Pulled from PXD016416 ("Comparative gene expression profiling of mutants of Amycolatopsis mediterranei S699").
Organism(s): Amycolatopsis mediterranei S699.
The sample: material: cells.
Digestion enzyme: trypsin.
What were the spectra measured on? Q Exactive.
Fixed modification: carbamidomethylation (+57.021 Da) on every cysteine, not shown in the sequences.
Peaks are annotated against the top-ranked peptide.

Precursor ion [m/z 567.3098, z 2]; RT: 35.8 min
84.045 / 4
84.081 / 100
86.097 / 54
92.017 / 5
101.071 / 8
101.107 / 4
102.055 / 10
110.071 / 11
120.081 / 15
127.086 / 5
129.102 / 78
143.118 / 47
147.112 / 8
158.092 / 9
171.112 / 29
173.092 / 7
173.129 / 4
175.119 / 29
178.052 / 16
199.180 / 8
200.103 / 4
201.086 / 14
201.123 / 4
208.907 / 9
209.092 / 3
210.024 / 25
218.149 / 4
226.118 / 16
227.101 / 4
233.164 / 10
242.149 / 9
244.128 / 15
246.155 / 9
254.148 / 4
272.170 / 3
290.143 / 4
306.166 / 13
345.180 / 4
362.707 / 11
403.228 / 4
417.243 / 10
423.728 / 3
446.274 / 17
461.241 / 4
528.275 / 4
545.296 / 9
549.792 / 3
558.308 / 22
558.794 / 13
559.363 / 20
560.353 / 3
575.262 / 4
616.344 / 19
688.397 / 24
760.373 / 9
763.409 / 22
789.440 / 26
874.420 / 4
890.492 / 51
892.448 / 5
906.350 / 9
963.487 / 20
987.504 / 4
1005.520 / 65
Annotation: immonium E-H2O 84.045; immonium K-NH3 84.081; immonium L/I 86.097; a1 101.107; immonium E 102.055; y1-NH3 158.092; y1 175.119; b2-H2O 226.118; b2-NH3 227.101; b2 244.128; b3 345.180; y4 446.274; parent-H2O^2 558.308; parent-NH3^2 558.794; y5 559.363; b5 575.262; y6 688.397; y7 789.440; y8 890.492; y9-H2O 987.504; y9 1005.520
Top hit: KDTTEIASLR, 0.99
Modifications: none; Calculated monoisotopic mass: 1132.6088 Da; Precursor error: -3.3 ppm; Intensity explained: 50%; Bond coverage: 7 of 9; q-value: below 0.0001; Species: Amycolatopsis mediterranei; Residues whose order the peaks leave open: A7-L9
Likely co-fragmented peptide: AVAEFAQAQAK [z=2] - y1 147.112; b2 171.112; y2 218.149; b3 242.149; y4 417.243; y6 616.344; y7 763.409; y8 892.448; y9 963.487